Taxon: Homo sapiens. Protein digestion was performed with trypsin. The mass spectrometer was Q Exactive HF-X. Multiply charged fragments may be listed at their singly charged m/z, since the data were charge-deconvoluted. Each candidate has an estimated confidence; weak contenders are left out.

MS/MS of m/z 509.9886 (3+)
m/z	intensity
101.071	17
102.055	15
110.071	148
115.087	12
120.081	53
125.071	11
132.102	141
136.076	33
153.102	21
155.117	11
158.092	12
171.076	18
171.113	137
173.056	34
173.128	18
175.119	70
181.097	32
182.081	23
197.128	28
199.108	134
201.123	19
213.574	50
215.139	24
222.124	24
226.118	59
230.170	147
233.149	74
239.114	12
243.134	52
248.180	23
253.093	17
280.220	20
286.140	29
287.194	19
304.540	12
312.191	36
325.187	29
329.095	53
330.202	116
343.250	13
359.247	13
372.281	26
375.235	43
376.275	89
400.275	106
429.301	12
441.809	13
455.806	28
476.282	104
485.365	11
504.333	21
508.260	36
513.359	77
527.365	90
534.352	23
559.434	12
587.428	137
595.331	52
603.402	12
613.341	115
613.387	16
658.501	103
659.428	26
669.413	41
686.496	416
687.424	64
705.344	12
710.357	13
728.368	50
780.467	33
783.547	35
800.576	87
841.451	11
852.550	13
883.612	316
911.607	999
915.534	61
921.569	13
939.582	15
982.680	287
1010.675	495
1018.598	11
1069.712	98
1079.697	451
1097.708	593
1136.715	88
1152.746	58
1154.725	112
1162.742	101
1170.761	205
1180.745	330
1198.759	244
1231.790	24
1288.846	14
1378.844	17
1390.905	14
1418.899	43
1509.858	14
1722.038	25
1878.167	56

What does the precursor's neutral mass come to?
1526.944 Da, found by subtracting 1.00728 from the m/z and multiplying the difference by 3.

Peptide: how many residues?
Number of residues: 10.

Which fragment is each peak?
101.071 imm(Q), 132.102 y1, 171.113 int TP-CO, 181.097 int TP-H2O, 197.128 int VP, 199.108 int TP, 215.139 y2-H2O, 226.118 int PQ, 230.170 whole tag, 233.149 y2, 286.140 int STP, 312.191 y3-H2O, 325.187 int VPQ, 330.202 y3, 559.434 a1, 587.428 b1, 658.501 a2, 686.496 b2, 783.547 b3, 883.612 a4, 911.607 b4, 982.680 a5, 1010.675 b5, 1069.712 a6, 1079.697 b6-H2O, 1097.708 b6, 1170.761 a7, 1180.745 b7-H2O, 1198.759 b7, 1378.844 b9-H2O

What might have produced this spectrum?
[+229.1629]-K[+229.1629]VPQVSTPTL
Probability: 0.99
Lower-ranked matches: nothing close

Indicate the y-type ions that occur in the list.
y1, y2 and y3.

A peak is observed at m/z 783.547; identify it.
Peak at m/z 783.547, assigned b3: the first 3 residues (KVP), charge 1+.

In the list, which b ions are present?
b1, b2, b3, b4, b5, b6 and b7.